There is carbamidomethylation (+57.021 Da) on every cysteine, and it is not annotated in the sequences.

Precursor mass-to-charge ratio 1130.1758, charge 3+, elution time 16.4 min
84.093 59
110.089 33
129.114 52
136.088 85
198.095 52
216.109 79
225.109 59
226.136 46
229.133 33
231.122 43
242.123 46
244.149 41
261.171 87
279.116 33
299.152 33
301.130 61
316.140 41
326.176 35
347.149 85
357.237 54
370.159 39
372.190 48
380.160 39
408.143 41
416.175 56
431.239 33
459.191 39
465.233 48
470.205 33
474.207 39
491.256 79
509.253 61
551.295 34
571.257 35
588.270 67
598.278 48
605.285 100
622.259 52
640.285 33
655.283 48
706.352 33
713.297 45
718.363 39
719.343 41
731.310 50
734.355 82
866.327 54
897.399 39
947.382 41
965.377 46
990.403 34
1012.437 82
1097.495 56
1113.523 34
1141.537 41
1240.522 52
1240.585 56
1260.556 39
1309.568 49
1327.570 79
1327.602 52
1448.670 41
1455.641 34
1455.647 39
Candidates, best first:
1. KFAYSHYDEVSQMVIAATSYYTDINTENK | 99%
Mods: none; Molecular formula: C151H222N36O51S; Monoisotopic mass: 3387.5605 Da; Precursor error: -16.2 ppm; Cleavages seen: 14 of 28; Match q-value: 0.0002; Measured neutral mass: 3387.506 Da
Peaks accounted for:
- 299.152: b5 2+
- 372.190: y3-H2O
- 408.143: internal-YDE
- 459.191: internal-AYSH
- 474.207: y4-NH3
- 491.256: y4
- 571.257: b9 2+
- 588.270: y5-NH3
- 605.285: y5
- 622.259: y10-NH3 2+
- 655.283: b11-H2O 2+
- 718.363: y6
- 719.343: b12-H2O 2+
- 734.355: b6
- 897.399: b7
- 1012.437: b8
- 1097.495: y9
- 1141.537: b9
- 1240.585: b10
- 1260.556: y10
- 1309.568: b11-H2O
- 1327.570: b23-NH3 2+
- 1327.602: b11
- 1448.670: y12
- 1455.647: b12

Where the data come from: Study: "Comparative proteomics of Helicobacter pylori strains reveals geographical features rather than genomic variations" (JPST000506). Proteins were digested with trypsin.